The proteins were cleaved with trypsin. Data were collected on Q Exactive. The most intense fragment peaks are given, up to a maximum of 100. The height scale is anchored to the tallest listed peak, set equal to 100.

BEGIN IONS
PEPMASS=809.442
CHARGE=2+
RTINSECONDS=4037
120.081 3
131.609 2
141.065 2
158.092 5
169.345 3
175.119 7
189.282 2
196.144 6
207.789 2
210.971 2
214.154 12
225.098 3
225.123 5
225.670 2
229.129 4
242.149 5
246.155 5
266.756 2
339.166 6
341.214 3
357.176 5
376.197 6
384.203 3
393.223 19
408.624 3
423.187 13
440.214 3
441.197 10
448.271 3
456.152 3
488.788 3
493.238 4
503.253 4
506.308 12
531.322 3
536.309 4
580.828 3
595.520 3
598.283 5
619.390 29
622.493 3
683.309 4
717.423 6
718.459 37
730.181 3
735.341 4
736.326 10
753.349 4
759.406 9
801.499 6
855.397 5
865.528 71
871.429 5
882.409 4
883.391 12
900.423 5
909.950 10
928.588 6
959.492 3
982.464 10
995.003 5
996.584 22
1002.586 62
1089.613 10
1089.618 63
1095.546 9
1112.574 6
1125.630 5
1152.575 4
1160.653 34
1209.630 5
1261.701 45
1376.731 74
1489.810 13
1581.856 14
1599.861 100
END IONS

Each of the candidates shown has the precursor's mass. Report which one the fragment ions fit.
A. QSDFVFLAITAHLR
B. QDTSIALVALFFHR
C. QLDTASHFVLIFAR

C fits best. b and y ions matched to peaks: 2 for A, 3 for B and 19 for C.

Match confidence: confident, 99%
Ion assignments: 175.119 y1; 246.155 y2; 393.223 y3; 506.308 y4; 619.390 y5; 718.459 y6; 865.528 y7; 1002.586 y8; 1089.618 y9; 1160.653 y10; 580.828 y10^2; 1261.701 y11; 1376.731 y12; 1489.810 y13; 242.149 b2; 357.176 b3; 753.349 b7; 900.423 b8; 1112.574 b10; 158.092 y1-17; 229.129 y2-17; 376.197 y3-17; 536.309 y9-18^2; 225.123 b2-17; 339.166 b3-18; 440.214 b4-18; 441.197 b4-17; 598.283 b6-18; 735.341 b7-18; 736.326 b7-17; 882.409 b8-18; 883.391 b8-17; 982.464 b9-17; 1095.546 b10-17; 214.154 a2; 225.098 int(SH); 384.203 int(HFV); 120.081 immonium F